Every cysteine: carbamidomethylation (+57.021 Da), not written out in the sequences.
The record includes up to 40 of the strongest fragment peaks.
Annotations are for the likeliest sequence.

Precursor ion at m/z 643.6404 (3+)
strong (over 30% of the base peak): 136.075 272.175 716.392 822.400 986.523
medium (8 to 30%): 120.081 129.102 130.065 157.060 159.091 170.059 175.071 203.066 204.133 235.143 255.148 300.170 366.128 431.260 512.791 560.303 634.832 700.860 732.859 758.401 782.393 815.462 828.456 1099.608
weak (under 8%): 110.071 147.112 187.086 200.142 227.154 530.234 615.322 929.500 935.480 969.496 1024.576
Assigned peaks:
| m/z | ion |
|---|---|
| 110.07 | immonium H |
| 120.08 | immonium F |
| 129.10 | y1-H2O |
| 136.08 | immonium Y |
| 147.11 | y1 |
| 175.07 | a2 |
| 203.07 | b2 |
| 366.13 | b3 |
| 700.86 | y14-CH4SO^2 |
| 732.86 | y14^2 |
| 758.40 | y8-CH4SO |
| 782.39 | y15^2 |
| 822.40 | y8 |
| 935.48 | y9 |
Peptide call: SDYVGSFTHLPSGVTSM(ox)K, good
PTMs: oxidation on M17
Chemical formula: C84H129N21O29S
Intensity explained: 39%
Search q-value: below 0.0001

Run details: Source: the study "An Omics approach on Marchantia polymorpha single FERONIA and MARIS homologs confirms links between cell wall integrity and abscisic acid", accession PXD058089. The specimen is from Marchantia polymorpha. Experimental condition: run type: fraction series; material: thallus with rhizoids; pooled conditions: Tak-1, Tak-2, Mpfer-1, Mpmri-1; extract: strong cation exchange fractionation; fraction: SCX fraction 8. Protein cleavage by trypsin. Mass spectrometer Q Exactive Plus, fragmentation HCD.